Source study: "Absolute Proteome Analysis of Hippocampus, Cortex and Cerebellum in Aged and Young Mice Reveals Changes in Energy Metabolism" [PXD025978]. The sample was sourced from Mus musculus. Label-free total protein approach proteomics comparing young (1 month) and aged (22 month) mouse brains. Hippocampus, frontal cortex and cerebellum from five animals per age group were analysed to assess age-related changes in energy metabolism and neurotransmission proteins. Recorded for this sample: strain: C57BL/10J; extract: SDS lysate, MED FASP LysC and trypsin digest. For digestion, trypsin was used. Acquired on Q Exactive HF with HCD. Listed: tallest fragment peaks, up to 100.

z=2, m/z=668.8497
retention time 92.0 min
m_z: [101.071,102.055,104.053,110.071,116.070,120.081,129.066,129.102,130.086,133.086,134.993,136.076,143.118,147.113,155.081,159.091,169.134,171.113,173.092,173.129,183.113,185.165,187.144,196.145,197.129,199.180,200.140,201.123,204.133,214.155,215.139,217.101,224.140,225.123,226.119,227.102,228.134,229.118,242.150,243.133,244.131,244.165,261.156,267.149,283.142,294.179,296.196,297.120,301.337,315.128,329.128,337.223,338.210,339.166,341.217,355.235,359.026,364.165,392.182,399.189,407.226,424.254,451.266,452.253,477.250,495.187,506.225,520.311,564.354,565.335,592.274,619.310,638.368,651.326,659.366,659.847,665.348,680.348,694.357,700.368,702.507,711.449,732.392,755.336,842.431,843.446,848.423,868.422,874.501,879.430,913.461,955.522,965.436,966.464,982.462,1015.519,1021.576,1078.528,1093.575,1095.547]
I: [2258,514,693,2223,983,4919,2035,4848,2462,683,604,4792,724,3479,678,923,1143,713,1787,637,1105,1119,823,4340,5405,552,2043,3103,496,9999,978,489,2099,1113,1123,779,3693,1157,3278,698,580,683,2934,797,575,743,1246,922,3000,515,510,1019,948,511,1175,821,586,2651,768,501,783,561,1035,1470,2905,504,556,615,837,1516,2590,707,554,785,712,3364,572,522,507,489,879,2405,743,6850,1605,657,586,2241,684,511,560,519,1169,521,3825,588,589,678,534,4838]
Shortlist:
* QILNIYDLCNK (confidence 99%)
Molecular formula: C59H97N15O18S
Backbone bonds with an ion: 9 of 10
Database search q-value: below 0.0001
Source protein: Vacuolar protein sorting-associated protein 11 homolog (Vps11, Q91W86)
Organism: Mus musculus
Observed mass: 1335.685 Da
Fragment ions: 101.071 [a1], 129.102 [y1-H2O], 130.086 [y1-NH3], 136.076 [imm(Y)], 147.113 [y1], 200.140 [int LN-CO], 201.123 [int DL-CO], 214.155 [a2], 217.101 [int LC], 224.140 [b2-H2O], 225.123 [b2-NH3], 228.134 [int LN], 229.118 [int DL], 242.150 [b2], 244.131 [y2-NH3], 261.156 [y2], 337.223 [b3-H2O], 338.210 [b3-NH3], 341.217 [int ILN], 355.235 [b3], 364.165 [y3], 392.182 [int IYD], 451.266 [b4-H2O], 452.253 [b4-NH3], 477.250 [y4], 506.225 [int NIYD], 564.354 [b5-H2O], 565.335 [b5-NH3], 592.274 [y5], 659.847 [precursor-H2O++], 755.336 [y6], 842.431 [b7-H2O], 868.422 [y7], 955.522 [b8-H2O], 965.436 [y8-NH3], 982.462 [y8], 1078.528 [y9-NH3], 1095.547 [y9]